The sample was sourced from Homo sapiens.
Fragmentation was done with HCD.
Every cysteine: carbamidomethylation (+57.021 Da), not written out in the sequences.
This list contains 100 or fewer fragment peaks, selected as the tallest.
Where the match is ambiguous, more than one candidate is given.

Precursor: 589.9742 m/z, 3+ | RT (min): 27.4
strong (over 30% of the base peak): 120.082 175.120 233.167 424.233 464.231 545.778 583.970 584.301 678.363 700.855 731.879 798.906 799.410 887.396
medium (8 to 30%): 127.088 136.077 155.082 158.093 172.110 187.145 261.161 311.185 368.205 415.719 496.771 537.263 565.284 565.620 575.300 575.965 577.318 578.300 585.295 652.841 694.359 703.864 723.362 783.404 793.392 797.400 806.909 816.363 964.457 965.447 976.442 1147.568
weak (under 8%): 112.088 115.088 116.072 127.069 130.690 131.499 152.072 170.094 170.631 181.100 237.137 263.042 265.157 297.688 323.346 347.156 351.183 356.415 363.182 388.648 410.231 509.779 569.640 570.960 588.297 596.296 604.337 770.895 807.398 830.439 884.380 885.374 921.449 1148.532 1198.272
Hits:
* GPGRPRPEQDTLTGMR: 99%
Elemental formula: C72H122N26O24S
Organism: Homo sapiens
Neutral mass: 1766.901 Da
Assigned peaks: {"175.120": "y1+", "363.182": "y3+", "464.231": "y4+", "577.318": "y5+", "678.363": "y6+", "793.392": "y7+", "921.449": "y8+", "700.855": "y12++", "155.082": "b2+", "368.205": "b4+", "311.185": "b6++", "424.233": "b8++", "545.778": "b10++", "596.296": "b11++", "652.841": "b12++", "731.879": "b14++", "797.400": "b15++", "158.093": "y1-NH3+", "798.906": "y14-NH3++", "351.183": "b4-NH3+", "604.337": "b6-NH3+", "830.439": "b8-NH3+", "415.719": "b8-NH3++", "537.263": "b10-NH3++", "694.359": "b13-H2O++", "723.362": "b14-NH3++", "127.088": "a2+", "583.970": "precursor-H2O+++", "584.301": "precursor-NH3+++", "112.088": "Imm-R-NH3", "799.410": "y14-NH3++ isotope"}